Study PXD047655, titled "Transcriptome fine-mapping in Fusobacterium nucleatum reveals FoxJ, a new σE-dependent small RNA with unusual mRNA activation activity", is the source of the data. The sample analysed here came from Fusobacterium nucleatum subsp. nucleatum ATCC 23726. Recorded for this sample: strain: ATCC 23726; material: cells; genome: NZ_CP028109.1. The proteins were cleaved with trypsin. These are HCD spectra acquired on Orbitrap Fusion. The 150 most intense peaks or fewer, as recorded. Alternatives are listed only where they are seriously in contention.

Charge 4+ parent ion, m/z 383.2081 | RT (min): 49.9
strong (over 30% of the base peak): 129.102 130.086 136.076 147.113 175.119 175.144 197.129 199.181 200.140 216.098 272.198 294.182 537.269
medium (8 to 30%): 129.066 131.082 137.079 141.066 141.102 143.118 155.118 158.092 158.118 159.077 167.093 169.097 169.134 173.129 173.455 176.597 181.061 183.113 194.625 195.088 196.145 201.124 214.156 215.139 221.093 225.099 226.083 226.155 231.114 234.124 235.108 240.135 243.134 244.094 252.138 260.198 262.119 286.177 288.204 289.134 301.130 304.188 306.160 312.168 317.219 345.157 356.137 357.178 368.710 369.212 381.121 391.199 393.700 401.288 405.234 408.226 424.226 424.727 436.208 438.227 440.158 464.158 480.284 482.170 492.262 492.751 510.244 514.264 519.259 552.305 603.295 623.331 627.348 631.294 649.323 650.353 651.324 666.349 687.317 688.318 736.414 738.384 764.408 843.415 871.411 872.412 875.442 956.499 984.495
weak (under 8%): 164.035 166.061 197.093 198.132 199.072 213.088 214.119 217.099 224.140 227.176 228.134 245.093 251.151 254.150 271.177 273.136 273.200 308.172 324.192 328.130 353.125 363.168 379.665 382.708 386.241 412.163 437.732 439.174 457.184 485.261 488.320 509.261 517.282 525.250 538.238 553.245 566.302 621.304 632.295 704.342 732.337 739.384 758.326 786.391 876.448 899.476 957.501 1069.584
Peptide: ASQILERDHYGLK, very likely, 90%
PTMs: none | Elemental formula: C67H108N20O21 | Error: +2.3 ppm | Intensity explained: 19% | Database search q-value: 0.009 | Protein: Lon protease (lon, Q8RHK0) | Protein positions: 309-321 | Protein's organism: Fusobacterium nucleatum | Order not shown by the fragments: A1-S2, Q3-L5, E6-H9
Fragment ions: 136.076: imm. Y | 129.102: y1-H2O | 147.113: y1 | 130.086: y1-NH3 | 317.219: y3 | 131.082: a2 | 480.284: y4 | 260.198: y2 | 141.066: b2-H2O | 137.079: imm. Y 13C | 159.077: b2 | 509.261: y8++